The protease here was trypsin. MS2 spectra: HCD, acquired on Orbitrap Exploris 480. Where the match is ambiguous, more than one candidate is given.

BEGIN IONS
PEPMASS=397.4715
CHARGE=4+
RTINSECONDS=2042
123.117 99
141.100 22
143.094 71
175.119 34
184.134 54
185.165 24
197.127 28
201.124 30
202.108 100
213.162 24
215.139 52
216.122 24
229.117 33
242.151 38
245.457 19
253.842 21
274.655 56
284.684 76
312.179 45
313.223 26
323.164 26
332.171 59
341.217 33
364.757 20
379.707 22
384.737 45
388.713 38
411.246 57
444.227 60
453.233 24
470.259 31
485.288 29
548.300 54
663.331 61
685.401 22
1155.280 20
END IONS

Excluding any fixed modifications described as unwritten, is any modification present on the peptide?
Yep: deamidation on N10.

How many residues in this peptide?
14 residues.

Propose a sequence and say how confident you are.
AGLVELVEIN(deam)HVHR (almost certain)

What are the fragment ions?
mz,ion
175.119,y1
242.151,b3
274.655,y4^2
312.179,y2
313.223,a4
332.171,y5^2
341.217,b4
388.713,y6^2
411.246,y3
444.227,y7-H2O^2
453.233,y7^2
470.259,b5
548.300,y4
663.331,y5

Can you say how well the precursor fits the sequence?
Calculation gives m/z 397.4717, hence an error of -0.5 ppm.

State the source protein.
Spermidine N(1)-acetyltransferase (speG, P0A952, Escherichia coli), residues 69 to 82.

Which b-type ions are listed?
b3, b4 and b5.

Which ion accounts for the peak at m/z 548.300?
It is y4 at m/z 548.300: the last 4 residues (HVHR), charge 1+.